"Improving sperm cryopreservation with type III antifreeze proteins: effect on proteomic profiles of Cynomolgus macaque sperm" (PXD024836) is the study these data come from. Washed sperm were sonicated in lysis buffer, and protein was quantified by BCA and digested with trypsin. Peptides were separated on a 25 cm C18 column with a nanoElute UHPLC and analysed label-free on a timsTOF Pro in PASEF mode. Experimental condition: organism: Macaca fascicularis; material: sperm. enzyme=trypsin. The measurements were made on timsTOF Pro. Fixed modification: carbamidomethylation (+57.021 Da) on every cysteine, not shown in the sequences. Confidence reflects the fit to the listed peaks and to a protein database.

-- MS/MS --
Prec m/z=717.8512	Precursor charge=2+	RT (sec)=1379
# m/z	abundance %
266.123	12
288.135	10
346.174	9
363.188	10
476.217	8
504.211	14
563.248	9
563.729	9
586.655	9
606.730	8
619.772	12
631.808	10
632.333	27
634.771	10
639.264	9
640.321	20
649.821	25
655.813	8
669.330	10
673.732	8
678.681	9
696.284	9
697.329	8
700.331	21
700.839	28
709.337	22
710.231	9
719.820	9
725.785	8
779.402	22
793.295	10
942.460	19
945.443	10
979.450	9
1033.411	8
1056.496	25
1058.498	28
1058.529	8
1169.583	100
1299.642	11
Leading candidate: HQLNYFLSQER [0.99]
Elemental formula: C64H95N19O19
Share of listed intensity explained: 42%
Bonds covered: 5 of 10
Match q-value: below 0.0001
Neutral mass: 1433.688 Da
Interpreted peaks: b2+ (266.12); b4-NH3+ (476.22); y5+ (632.33); y10-H2O++ (640.32); precursor-NH3++ (709.34); y6+ (779.40); y7+ (942.46); y8+ (1056.50); y9+ (1169.58)